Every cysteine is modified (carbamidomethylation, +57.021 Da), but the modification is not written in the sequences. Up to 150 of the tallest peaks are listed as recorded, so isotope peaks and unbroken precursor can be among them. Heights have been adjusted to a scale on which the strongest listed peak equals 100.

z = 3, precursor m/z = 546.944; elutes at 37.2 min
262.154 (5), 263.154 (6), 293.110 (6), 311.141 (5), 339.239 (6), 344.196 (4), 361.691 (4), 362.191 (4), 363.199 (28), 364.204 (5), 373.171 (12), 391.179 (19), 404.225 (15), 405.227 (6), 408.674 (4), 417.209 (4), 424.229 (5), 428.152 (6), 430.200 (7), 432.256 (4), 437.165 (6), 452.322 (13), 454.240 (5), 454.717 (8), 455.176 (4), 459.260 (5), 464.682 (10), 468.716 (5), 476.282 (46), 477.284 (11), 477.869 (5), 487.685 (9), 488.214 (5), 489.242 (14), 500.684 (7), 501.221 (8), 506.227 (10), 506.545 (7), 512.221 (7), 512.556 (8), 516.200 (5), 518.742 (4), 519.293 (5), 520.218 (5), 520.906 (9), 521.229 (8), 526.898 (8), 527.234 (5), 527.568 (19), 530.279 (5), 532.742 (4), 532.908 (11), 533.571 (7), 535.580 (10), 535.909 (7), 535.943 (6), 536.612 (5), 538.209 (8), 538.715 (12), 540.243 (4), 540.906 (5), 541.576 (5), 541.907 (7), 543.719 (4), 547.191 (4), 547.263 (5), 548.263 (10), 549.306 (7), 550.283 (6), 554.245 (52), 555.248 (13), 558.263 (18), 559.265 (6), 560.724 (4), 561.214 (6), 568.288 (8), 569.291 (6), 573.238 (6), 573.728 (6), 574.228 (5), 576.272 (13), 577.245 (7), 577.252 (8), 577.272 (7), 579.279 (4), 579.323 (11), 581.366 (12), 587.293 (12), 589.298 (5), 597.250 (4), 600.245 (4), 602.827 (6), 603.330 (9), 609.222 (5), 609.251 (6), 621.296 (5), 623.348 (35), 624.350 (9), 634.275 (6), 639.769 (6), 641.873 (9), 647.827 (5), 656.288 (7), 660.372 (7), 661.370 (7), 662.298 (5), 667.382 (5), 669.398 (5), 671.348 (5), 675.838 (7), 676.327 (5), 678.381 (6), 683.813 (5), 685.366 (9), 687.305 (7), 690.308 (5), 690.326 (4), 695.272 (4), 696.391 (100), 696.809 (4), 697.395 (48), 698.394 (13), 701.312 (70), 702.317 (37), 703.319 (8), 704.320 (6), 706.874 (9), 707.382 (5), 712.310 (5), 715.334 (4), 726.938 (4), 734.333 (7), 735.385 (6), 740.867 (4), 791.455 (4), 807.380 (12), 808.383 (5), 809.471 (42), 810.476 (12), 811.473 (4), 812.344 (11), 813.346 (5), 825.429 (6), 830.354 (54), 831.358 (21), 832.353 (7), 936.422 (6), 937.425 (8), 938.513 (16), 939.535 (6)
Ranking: {"KPLIEDIEFYEDK": 0.99}
Formula: C76H115N15O25
Calculated mass: 1637.8189 Da
Intensity explained: 39%
Backbone bonds with an ion: 8 of 12
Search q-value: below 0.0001
Residues the ladder does not order: K1-L3, E11-K13
Identified fragments: b3 = 339.239, y3-H2O = 373.171, y3 = 391.179, b4 = 452.322, y8-NH3(2+) = 521.229, y4 = 554.245, y4+i = 555.248, b5 = 581.366, b6-H2O = 678.381, b6 = 696.391, b6+i = 697.395, b6+2i = 698.394, y5 = 701.312, y5+i = 702.317, y5+2i = 703.319, y5+3i = 704.320, b7-H2O = 791.455, b7 = 809.471, b7+i = 810.476, b7+2i = 811.473, y6-H2O = 812.344, y6-H2O+i = 813.346, y6 = 830.354, y6+i = 831.358, b8 = 938.513

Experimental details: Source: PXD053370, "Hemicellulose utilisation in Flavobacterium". The sample was sourced from Flavobacterium sp. F52. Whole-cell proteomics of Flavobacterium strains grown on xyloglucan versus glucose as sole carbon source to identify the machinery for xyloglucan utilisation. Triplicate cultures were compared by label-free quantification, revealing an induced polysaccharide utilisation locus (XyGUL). Experimental condition: material: whole cells; medium: minimal A medium with glucose. The peptides come from proteins digested with trypsin. Which instrument? Orbitrap Fusion.